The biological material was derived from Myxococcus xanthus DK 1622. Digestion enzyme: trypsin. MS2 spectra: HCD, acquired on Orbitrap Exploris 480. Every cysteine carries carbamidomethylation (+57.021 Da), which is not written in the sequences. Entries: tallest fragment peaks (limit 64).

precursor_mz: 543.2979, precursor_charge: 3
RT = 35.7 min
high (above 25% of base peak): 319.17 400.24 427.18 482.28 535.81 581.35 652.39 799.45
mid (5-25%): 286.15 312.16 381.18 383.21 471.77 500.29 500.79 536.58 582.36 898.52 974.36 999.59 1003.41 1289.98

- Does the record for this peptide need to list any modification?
  None to report.

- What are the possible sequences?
  ESLDLATVFAVVHAR
Conf.: 0.99

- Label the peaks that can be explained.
  383.21	y3
482.28	y4
581.35	y5
652.39	y6
799.45	y7
400.24	y7^2
898.52	y8
999.59	y9
500.29	y9^2
535.81	y10^2
312.16	b3-H2O
427.18	b4-H2O

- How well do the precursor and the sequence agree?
  We calculate m/z 543.2983, so the error is -0.7 ppm.

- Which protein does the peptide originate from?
  GYF domain-containing protein (MXAN_2752, Q1D8Q4), residues 563 to 577.

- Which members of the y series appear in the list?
  y3, y4, y5, y6, y7, y8, y9 and y10.